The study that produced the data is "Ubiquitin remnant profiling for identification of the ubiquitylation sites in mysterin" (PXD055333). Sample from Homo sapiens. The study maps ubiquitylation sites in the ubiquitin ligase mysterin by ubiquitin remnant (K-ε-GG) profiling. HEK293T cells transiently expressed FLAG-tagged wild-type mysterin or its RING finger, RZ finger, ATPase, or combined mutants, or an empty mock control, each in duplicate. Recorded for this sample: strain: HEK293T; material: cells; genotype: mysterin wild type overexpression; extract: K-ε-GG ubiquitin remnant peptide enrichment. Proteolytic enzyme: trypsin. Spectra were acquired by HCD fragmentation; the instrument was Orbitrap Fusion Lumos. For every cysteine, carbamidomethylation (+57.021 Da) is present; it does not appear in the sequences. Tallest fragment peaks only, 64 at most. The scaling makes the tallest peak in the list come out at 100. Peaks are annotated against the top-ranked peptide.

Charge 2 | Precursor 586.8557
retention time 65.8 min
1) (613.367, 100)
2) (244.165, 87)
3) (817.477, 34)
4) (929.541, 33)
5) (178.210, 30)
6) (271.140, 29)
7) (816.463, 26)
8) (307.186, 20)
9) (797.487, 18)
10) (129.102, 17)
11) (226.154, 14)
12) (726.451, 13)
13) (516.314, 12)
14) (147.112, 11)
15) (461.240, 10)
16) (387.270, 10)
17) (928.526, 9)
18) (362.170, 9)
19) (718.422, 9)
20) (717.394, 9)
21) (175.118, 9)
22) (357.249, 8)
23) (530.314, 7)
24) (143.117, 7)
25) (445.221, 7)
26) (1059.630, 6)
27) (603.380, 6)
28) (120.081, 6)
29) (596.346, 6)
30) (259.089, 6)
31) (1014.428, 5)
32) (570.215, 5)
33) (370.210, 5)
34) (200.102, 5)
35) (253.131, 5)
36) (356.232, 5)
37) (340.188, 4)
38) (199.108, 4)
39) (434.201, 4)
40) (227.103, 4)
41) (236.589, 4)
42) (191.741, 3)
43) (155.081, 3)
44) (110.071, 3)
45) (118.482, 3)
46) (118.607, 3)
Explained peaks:
  120.081 F immonium
  129.102 y1-H2O+
  147.112 y1+
  226.154 y2-H2O+
  244.165 y2+
  356.232 b2+
  357.249 y3+
  362.170 VDF internal
  461.240 VDFV internal
  530.314 y8++
  603.380 y5+
  717.394 b5+
  718.422 y6+
  816.463 b6+
  817.477 y7+
  929.541 b7+
  1059.630 y8+
Match: IK(gg)VDFVIPK
Confidence in the match: near certain, 99%
Matched intensity: 47%
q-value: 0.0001
From protein: Cold shock domain-containing protein E1 (CSDE1, O75534)
Position in protein: 287-295
Species: Homo sapiens
Neutral mass: 1171.697 Da